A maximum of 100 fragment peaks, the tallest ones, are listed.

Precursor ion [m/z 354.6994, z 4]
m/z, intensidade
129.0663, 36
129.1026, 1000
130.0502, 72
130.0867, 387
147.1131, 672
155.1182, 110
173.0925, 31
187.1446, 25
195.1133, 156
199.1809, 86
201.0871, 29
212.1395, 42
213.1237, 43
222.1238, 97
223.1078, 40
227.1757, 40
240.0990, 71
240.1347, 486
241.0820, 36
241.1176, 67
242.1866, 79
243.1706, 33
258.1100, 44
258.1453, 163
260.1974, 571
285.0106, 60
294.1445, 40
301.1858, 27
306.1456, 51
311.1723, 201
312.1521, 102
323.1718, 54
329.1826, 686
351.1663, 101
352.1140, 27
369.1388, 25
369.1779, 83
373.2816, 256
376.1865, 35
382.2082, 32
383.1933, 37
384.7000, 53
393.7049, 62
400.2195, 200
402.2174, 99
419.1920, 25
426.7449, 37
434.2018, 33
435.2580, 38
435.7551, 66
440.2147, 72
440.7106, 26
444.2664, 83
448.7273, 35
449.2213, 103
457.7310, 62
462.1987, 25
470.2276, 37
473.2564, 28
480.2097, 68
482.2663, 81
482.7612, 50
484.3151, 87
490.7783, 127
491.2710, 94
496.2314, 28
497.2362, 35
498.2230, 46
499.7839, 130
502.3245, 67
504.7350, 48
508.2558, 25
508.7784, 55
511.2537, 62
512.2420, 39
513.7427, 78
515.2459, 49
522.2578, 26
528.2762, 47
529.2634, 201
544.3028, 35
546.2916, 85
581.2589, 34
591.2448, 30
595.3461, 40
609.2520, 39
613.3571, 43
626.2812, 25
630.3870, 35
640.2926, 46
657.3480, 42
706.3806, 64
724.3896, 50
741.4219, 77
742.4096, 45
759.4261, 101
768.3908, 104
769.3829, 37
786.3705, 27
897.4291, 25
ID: KEAAEKEQELLK
Conf.: confident, 99%
Alternatives: none
Monoisotopic mass: 1414.7668 Da
Precursor error: +1.2 ppm
Intensity explained: 71%
Backbone bonds with an ion: 10 of 11
Source protein: Guanylate-binding protein 6 (GBP6, Q6ZN66)
Location: 495-506
Neutral mass: 1414.768 Da
Order not shown by the fragments: K1-E2
Annotated peaks: y1-H2O (129.1026), y1-NH3 (130.0867), y1 (147.1131), EA-CO internal (173.0925), y3 2+ (187.1446), LL-CO internal (199.1809), EA internal (201.0871), LL internal (227.1757), EQ-H2O internal (240.0990), b2-H2O (240.1347), b2-NH3 (241.1176), y2-H2O (242.1866), y2-NH3 (243.1706), EQ internal (258.1100), b2 (258.1453), y2 (260.1974), a3 (301.1858), b3-H2O (311.1723), b3-NH3 (312.1521), b3 (329.1826), y3 (373.2816), b4-H2O (382.2082), b4-NH3 (383.1933), b7-H2O 2+ (384.7000), b7 2+ (393.7049), b4 (400.2195), y7-H2O 2+ (435.2580), y7-NH3 2+ (435.7551), y7 2+ (444.2664), b8-H2O 2+ (448.7273), b8-NH3 2+ (449.2213), b8 2+ (457.7310), y4-H2O (484.3151), y8-H2O 2+ (499.7839), y4 (502.3245), b5-H2O (511.2537), b9-NH3 2+ (513.7427), EKEQ internal (515.2459), b9 2+ (522.2578), b5 (529.2634), y9 2+ (544.3028), y5-NH3 (613.3571), y5 (630.3870), y6-H2O (741.4219), y6 (759.4261), b7-H2O (768.3908), b8-NH3 (897.4291)

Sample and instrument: The sample was taken from Homo sapiens. Digested with trypsin. Note that fragmentation was by HCD.